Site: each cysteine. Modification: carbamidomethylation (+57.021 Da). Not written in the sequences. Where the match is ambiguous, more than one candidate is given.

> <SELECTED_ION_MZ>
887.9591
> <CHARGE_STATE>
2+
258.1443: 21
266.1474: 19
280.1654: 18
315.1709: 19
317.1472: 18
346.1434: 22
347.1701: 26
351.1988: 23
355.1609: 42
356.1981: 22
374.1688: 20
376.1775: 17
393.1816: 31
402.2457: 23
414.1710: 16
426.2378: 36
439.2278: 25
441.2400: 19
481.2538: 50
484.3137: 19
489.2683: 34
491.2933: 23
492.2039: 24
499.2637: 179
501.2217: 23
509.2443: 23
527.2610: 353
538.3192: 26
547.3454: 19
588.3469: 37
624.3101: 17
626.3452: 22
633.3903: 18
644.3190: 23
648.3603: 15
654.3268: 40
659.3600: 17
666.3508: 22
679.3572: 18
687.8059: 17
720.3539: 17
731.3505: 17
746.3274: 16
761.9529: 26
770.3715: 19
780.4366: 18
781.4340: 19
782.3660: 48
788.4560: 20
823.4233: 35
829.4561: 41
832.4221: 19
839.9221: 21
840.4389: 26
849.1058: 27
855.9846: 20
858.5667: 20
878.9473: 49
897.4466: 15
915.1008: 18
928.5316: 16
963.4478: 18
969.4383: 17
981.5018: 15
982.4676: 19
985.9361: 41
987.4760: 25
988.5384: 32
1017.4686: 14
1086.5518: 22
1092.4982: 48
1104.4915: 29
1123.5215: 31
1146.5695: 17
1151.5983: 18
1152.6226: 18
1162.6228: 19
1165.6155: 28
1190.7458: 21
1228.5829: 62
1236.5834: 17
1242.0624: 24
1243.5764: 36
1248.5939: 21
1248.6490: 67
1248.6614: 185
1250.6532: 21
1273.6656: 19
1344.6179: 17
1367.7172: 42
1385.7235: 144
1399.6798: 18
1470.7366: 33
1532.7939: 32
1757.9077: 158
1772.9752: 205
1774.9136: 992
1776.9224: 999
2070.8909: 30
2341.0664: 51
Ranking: {"ELFHPYAESLVSGIGR": 0.99}
Elemental formula: C81H123N21O24 | Calculated monoisotopic mass: 1773.9050 Da | Mass error: -0.8 ppm | Share of listed intensity explained: 41% | Backbone bonds with an ion: 10 of 15 | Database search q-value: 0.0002 | Taxon: Homo sapiens | Measured neutral mass: 1773.904 Da | Residues whose order the peaks leave open: A7-E8, S9-L10, G13-R16
Identified fragments: 1774.9136 = parent, 527.2610 = b4, 1248.6614 = y12, 499.2637 = a4, 1385.7235 = y13, 878.9473 = parent-H2O++, 1367.7172 = y13-H2O, 588.3469 = y6, 823.4233 = y15++, 489.2683 = y5, 988.5384 = y10, 1532.7939 = y14, 987.4760 = b8, 509.2443 = b4-H2O, 402.2457 = y4, 788.4560 = y8, 1151.5983 = y11, 969.4383 = b8-H2O, 624.3101 = b5

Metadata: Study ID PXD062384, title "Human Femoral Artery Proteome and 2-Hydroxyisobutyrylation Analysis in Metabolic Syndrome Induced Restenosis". Origin (species): Homo sapiens. Proteolysis was carried out with trypsin. Data acquired on timsTOF Pro. Note that fragments of known charge are reported as if singly charged.